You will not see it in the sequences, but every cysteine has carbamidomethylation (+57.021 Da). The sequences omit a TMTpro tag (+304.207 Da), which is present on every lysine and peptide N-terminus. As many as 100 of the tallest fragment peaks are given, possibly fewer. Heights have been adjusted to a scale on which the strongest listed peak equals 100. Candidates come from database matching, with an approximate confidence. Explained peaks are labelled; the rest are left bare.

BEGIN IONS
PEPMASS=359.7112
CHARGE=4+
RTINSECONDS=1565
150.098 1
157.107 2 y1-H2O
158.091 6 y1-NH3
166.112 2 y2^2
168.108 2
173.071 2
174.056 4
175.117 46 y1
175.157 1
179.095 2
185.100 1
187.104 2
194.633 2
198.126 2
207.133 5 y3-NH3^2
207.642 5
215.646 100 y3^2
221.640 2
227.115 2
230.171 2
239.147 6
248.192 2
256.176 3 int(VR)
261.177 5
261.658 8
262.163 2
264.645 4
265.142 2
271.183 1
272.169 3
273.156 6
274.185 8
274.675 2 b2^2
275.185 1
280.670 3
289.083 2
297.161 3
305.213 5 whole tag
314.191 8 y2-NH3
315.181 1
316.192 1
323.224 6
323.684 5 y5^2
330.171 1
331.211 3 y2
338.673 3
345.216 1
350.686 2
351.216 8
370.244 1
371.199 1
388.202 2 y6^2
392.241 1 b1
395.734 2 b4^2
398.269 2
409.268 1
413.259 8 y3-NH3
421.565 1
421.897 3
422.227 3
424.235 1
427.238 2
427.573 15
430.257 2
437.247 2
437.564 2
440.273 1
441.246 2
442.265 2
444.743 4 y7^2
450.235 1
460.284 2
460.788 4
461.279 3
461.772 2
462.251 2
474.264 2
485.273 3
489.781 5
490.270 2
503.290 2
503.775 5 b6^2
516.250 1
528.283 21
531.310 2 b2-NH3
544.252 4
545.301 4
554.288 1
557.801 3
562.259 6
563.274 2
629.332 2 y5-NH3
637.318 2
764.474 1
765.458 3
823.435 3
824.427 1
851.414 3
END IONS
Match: SRIESEVRR, firm
Modifications: only the fixed ones
Elemental formula: C53[13C]7H107N19[15N]2O19
Calculated mass: 1434.8228 Da
Error: -4.9 ppm
Bonds covered: 7 of 8
Protein match: Centromere/kinetochore protein zw10 homolog (ZW10, O43264)
Location: 75-83
Protein's organism: Homo sapiens
Order taken from the database: S5-E6

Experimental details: Species in the dataset: Homo sapiens and Bos taurus. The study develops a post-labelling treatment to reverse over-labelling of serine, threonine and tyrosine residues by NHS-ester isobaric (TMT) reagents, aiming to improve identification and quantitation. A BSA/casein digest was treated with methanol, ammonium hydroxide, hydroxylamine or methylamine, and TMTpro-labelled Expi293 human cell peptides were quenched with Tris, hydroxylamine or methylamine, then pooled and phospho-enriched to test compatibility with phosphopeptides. The sample: strain: Expi293; material: cell line tryptic peptides; treatment: Tris quench. Protease used: trypsin. The instrument in this experiment was Orbitrap Ascend; ions were fragmented by HCD.